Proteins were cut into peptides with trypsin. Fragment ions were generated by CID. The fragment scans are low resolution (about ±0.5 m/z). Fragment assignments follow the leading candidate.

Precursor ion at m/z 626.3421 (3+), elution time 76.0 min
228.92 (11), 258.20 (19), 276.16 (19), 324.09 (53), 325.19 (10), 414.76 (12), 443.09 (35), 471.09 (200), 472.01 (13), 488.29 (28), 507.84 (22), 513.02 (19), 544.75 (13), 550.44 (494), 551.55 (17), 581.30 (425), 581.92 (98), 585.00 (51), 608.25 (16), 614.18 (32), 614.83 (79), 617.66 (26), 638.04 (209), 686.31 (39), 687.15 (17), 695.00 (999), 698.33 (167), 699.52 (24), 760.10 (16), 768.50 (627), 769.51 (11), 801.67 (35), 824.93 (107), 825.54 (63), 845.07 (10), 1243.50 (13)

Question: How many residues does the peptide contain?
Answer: 16 residues in total.

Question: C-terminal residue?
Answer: K = lysine.

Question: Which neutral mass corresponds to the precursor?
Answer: From (m/z − 1.00728) × 3 we get 1876.004 Da.

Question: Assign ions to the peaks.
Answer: y12++ 695.00 | y13++ 768.50 | y14+++ 550.44 | y10++ 581.30 | y11++ 638.04 | y4-NH3 or b4-H2O 471.09 | y6-NH3 or b6-H2O 698.33 | y14++ 824.93 | b3-H2O 324.09 | y8++ 443.09 | b14++ 801.67 | y4 488.29 | y9++ 507.84

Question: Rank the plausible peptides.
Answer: EVLFNIFEGLVKPDEK
Est. probability: 99%

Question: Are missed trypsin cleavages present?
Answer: None.